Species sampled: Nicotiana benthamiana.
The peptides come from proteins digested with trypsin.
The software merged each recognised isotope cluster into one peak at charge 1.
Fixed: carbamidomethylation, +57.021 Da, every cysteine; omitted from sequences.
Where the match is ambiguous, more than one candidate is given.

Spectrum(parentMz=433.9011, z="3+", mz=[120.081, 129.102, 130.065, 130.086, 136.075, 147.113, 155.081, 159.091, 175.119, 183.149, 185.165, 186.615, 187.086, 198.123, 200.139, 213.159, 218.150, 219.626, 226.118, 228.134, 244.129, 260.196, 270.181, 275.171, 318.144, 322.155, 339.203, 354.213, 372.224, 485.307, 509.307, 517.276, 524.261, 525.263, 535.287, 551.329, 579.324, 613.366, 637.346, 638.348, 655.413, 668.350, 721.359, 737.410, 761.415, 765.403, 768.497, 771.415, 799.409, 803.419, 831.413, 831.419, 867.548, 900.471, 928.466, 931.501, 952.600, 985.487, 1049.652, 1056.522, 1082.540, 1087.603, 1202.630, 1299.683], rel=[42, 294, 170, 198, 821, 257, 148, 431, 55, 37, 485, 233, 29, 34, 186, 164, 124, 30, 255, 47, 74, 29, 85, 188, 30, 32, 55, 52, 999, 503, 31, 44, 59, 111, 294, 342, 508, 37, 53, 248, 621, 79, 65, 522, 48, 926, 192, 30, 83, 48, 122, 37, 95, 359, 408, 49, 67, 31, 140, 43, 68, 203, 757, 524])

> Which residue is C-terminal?
Lysine, i.e. K.

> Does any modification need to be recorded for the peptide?
None to report.

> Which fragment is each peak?
y1 147.113
y2 218.150
y3 275.171
y4 372.224
y4++ 186.615
y5 535.287
y6 721.359
y8 931.501
y9 1087.603
y10 1202.630
b5 579.324
b6 765.403
b7 928.466
b9 1082.540
y1-H2O 129.102
y1-NH3 130.086
y2-H2O 200.139
y4-H2O 354.213
a5 551.329
a6 737.410
a7 900.471
prec 1299.683
PG internal 155.081
PGA internal 226.118
YPG internal 318.144
Y immonium 136.075
W immonium 159.091

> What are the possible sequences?
- PDRPLWYPGAK - confident

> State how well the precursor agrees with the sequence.
Since the calculated m/z is 433.8997, the error works out to +3.3 ppm.

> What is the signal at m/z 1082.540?
For m/z 1082.540, the assignment is b9: the first 9 residues (PDRPLWYPG), charge 1+.

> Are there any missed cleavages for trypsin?
Zero.